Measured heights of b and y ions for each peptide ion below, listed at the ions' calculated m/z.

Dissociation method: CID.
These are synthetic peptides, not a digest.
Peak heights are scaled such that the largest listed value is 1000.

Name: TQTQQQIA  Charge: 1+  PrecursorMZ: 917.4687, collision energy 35
  828.421: 1000 [b7]
  715.337: 270 [b6]
  587.315: 150 [y5]
  688.362: 120 [y6]
  459.256: 50 [y4]

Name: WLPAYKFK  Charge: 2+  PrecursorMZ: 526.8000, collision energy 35
  753.429: 1000 [y6]
  377.218: 220 [y6++]
  300.171: 200 [b2]
  585.340: 20 [y4]
  656.377: 10 [y5]

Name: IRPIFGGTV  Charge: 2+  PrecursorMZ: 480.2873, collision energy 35
  421.748: 1000 [b8++]
  690.382: 760 [y7]
  270.192: 550 [b2]
  842.488: 250 [b8]
  627.398: 180 [b5]
  741.441: 170 [b7]
  684.419: 100 [b6]
  219.134: 70 [y2]
  333.177: 50 [y4]
  371.224: 50 [b7++]
  367.245: 40 [b3]
  276.155: 30 [y3]
  423.745: 30 [y8++]
  314.202: 20 [b5++]
  593.329: 20 [y6]
  846.483: 20 [y8]

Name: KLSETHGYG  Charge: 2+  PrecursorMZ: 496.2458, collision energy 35
  458.261: 1000 [b4]
  750.305: 672 [y7]
  863.389: 590 [y8]
  377.198: 410 [b7++]
  696.367: 410 [b6]
  753.389: 295 [b7]
  534.231: 229 [y5]
  239.103: 148 [y2]
  433.183: 115 [y4]
  348.687: 98 [b6++]
  242.186: 82 [b2]
  296.124: 82 [y3]
  663.273: 66 [y6]
  432.198: 49 [y8++]
  559.309: 49 [b5]
  329.218: 16 [b3]

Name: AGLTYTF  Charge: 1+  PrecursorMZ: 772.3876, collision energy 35
  607.309: 1000 [b6]
  531.245: 463 [y4]
  506.261: 337 [b5]
  242.150: 126 [b3]
  267.134: 95 [y2]
  343.198: 53 [b4]
  701.350: 32 [y6]
  644.329: 21 [y5]

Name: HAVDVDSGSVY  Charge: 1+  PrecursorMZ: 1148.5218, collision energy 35
  967.448: 1000 [b10]
  868.380: 430 [b9]
  637.294: 300 [b6]
  522.267: 150 [b5]
  781.348: 130 [b8]
  724.326: 100 [b7]
  423.199: 90 [b4]
  940.426: 40 [y9]
  726.330: 20 [y7]
  841.357: 10 [y8]

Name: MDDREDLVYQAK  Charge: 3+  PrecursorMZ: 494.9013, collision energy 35
  676.328: 1000 [y11++]
  509.272: 690 [y4]
  608.340: 310 [y5]
  618.815: 300 [y10++]
  875.356: 210 [b7]
  438.182: 200 [b7++]
  304.674: 100 [y5++]
  381.640: 80 [b6++]
  762.272: 80 [b6]
  247.075: 40 [b2]
  346.208: 40 [y3]
  483.251: 40 [y8++]
  721.424: 40 [y6]
  255.140: 30 [y4++]
  361.216: 30 [y6++]
  633.277: 30 [b10++]
  647.245: 30 [b5]
  974.425: 30 [b8]
  218.150: 20 [y2]
  561.301: 20 [y9++]
  668.796: 20 [b11++]
  518.203: 10 [b4]
  569.248: 10 [b9++]

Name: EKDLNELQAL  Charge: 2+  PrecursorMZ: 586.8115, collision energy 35
  521.264: 1000 [b9++]
  970.484: 500 [b8]
  573.324: 365 [y5]
  444.282: 346 [y4]
  486.256: 289 [b4]
  729.341: 289 [b6]
  842.425: 289 [b7]
  522.290: 269 [y9++]
  687.367: 250 [y6]
  331.198: 212 [y3]
  203.139: 192 [y2]
  485.746: 192 [b8++]
  600.299: 173 [b5]
  1041.521: 135 [b9]
  915.478: 115 [y8]
  800.451: 77 [y7]
  258.145: 38 [b2]
  365.174: 38 [b6++]
  373.172: 38 [b3]
  1043.573: 38 [y9]

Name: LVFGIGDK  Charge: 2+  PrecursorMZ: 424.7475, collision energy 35
  636.335: 1000 [y6]
  213.160: 290 [b2]
  489.267: 80 [y5]
  319.161: 70 [y3]
  360.228: 40 [b3]
  530.334: 30 [b5]
  587.355: 20 [b6]
  735.404: 20 [y7]
  417.250: 10 [b4]
  432.245: 10 [y4]

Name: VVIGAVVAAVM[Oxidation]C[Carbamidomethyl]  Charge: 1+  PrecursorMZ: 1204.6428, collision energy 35
  780.498: 1000 [b9]
  879.566: 970 [b10]
  1026.602: 620 [b11]
  709.461: 320 [b8]
  638.424: 150 [b7]
  567.227: 130 [y5]
  666.295: 130 [y6]
  539.355: 80 [b6]
  1006.506: 80 [y10]
  893.422: 60 [y9]
  440.287: 50 [b5]
  765.363: 20 [y7]